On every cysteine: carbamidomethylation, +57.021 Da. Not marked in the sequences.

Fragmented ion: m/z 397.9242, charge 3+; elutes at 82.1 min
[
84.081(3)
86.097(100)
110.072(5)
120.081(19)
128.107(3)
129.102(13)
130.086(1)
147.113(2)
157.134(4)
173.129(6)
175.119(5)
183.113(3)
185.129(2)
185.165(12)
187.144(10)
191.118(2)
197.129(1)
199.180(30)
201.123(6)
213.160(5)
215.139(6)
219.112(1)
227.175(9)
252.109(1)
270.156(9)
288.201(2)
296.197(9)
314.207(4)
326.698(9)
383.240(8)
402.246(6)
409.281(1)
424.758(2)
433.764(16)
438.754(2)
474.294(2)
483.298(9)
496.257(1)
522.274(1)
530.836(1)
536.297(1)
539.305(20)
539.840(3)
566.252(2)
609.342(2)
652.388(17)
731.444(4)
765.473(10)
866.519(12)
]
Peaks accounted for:
- y1, 175.119
- y2, 288.201
- y3, 402.246
- y4, 539.305
- y4^2, 270.156
- y5, 652.388
- y5^2, 326.698
- y6, 765.473
- y6^2, 383.240
- y7, 866.519
- y7^2, 433.764
- y8^2, 483.298
- y9^2, 539.840
- b2, 227.175
- y4-17, 522.274
- y7-18^2, 424.758
- y8-18^2, 474.294
- y9-18^2, 530.836
- b4-18, 409.281
- a2, 199.180
- internal VT-28, 173.129
- internal VT-18, 183.113
- internal LV-28, 185.165
- internal TL-28, 187.144
- internal TL-18, 197.129
- internal VT, 201.123
- internal LV, 213.160
- internal TL, 215.139
- internal HN, 252.109
- internal LVT-18, 296.197
- internal LVT, 314.207
- imm. L/I, 86.097
- imm. H, 110.072
Top candidate: ILVTLLHNLR, secure
Modified residues: none
Error: +0.7 ppm
Share of listed intensity explained: 85%
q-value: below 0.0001
Order taken from the database: none

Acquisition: Species of origin: Nematostella vectensis. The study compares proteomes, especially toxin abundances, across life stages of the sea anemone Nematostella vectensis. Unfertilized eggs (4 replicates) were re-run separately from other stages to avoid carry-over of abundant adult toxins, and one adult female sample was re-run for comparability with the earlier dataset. The digesting enzyme was trypsin. Instrument: Q Exactive (fragmentation by HCD).